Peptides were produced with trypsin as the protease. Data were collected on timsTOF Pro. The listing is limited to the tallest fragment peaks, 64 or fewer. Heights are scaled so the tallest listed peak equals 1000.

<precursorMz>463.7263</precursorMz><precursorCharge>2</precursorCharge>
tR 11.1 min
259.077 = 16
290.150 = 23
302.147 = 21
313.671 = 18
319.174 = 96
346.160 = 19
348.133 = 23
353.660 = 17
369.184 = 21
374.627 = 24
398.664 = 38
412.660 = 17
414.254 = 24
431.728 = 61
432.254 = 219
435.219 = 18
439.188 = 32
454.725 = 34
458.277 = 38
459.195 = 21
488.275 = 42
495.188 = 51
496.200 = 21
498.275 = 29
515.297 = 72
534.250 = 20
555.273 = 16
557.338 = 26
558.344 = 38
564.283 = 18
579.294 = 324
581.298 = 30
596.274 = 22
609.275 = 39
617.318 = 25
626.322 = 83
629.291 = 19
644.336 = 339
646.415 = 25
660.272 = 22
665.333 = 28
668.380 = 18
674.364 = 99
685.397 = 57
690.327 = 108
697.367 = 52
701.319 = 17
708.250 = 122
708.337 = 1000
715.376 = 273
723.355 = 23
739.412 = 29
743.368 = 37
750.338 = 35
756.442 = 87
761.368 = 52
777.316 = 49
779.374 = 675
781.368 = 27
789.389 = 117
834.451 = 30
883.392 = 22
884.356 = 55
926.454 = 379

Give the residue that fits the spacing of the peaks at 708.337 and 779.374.
The gap amounts to 71.037; the matching residue is alanine (A) at residue mass 71.037.

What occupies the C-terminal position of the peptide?
The residue is arginine (R).

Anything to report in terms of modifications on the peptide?
Yes, the following: oxidation on M4.

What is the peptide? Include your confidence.
FAEM[Oxidation]ISGR
Match probability: 99%

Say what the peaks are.
y5++	290.150
y3-NH3	302.147
y3	319.174
y6-NH3++	346.160
precursor-CH4SO++	431.728
y4	432.254
precursor-H2O++	454.725
b4	495.188
y5-CH4SO	515.297
y5	579.294
y6-CH4SO	644.336
y6-H2O	690.327
y6	708.337
y7-CH4SO	715.376
y7-H2O	761.368
y7	779.374

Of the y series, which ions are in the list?
y3, y4, y5, y6 and y7.

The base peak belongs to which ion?
The ion observed at m/z 708.337 is y6. It represents the last 6 residues (EMISGR), charge 1+.

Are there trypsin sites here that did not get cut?
The peptide contains none.

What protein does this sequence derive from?
Acyl-coenzyme A dehydrogenase (L917_18051, W2KAS3), residues 567 to 574 (other genes whose proteins hold it: 5).